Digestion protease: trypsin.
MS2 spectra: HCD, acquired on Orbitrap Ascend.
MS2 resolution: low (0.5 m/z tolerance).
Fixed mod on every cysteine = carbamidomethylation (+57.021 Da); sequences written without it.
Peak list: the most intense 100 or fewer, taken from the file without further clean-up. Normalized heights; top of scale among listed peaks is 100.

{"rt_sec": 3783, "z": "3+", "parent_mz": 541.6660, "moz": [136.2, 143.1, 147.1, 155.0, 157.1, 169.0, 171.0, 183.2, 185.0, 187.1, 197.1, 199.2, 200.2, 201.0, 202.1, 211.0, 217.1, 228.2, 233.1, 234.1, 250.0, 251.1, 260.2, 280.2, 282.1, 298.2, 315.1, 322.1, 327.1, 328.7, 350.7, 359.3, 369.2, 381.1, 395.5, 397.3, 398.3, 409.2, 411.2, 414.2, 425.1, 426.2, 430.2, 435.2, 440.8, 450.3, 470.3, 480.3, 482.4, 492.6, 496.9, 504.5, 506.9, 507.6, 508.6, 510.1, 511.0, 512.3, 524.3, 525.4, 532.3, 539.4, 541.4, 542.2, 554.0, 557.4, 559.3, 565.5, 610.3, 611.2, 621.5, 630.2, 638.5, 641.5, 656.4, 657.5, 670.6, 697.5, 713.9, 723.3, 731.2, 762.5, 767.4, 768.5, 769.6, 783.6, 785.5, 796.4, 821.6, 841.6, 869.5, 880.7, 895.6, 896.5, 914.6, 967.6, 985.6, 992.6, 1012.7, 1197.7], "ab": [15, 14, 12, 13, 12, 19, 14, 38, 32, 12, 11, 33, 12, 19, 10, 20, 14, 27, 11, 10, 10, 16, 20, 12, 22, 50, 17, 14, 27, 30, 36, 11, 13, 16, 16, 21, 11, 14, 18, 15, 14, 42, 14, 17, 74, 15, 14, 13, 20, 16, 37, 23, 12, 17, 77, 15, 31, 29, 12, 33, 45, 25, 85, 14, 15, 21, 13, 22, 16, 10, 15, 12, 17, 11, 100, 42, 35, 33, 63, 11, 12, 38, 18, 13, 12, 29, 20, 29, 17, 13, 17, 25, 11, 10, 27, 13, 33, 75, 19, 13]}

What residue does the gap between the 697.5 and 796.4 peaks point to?
Peak-to-peak difference 98.9; matches valine (V), residue mass 99.1.

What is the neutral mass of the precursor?
Evaluating 3 × (m/z − 1.00728) gives 1621.976 Da.

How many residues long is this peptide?
15 amino acid residues.

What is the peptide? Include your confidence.
VPLALHPVVGQPFLK[Label:13C(6)15N(2)], probability 99%

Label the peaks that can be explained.
155.0: y1
197.1: b2
282.1: a3
381.1: b4
397.3: y3-H2O
414.2: b8++
492.6: b10++
496.9: y9++
512.3: y4
565.5: y10++
697.5: y6
713.9: y13++
762.5: y14++
796.4: y7
895.6: y8
992.6: y9

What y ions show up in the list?
y1, y4, y6, y7, y8, y9, y10, y13 and y14.

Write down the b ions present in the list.
b2, b4, b8 and b10.